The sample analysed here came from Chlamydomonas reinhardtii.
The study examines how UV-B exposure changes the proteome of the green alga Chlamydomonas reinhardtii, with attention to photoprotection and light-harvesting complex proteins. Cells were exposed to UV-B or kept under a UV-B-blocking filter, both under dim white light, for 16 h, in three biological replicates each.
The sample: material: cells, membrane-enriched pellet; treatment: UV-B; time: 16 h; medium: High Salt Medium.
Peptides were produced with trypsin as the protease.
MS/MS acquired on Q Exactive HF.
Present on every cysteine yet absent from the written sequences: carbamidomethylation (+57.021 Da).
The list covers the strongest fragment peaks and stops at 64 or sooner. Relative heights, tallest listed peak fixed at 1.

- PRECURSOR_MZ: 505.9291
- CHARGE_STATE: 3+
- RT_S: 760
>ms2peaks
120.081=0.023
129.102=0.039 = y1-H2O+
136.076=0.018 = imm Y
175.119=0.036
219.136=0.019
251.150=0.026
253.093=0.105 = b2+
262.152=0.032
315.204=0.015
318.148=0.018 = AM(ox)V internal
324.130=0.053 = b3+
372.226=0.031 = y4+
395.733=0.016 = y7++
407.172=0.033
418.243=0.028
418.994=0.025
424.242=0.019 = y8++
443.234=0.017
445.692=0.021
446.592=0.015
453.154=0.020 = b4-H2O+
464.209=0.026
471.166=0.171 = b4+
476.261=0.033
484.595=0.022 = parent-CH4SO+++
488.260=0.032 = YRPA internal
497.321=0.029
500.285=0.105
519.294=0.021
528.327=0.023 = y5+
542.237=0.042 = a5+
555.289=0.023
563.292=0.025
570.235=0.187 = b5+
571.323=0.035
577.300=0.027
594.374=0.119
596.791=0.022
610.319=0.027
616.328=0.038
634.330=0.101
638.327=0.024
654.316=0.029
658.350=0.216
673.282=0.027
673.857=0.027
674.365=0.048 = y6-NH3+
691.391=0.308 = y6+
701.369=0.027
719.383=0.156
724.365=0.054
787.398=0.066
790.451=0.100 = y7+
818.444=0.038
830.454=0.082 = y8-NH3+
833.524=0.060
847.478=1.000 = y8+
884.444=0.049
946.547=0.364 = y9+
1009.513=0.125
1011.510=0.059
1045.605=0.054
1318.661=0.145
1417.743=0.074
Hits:
1. DHAM(ox)VVGVYRPAGK (0.99)
Molecular formula: C66H106N20O19S; Error: -0.6 ppm; Intensity explained: 56%; Order not fixed by the main ion series: D1-H2, P11-K14
Likely interfering peptide: HLPAGTGPESAPVER (3+), giving y1+ 175.119, b2+ 251.150, b5+ 476.261, y4+ 500.285, y5+ 571.323, b7+ 634.330, y6+ 658.350, y7+ 787.398, y8+ 884.444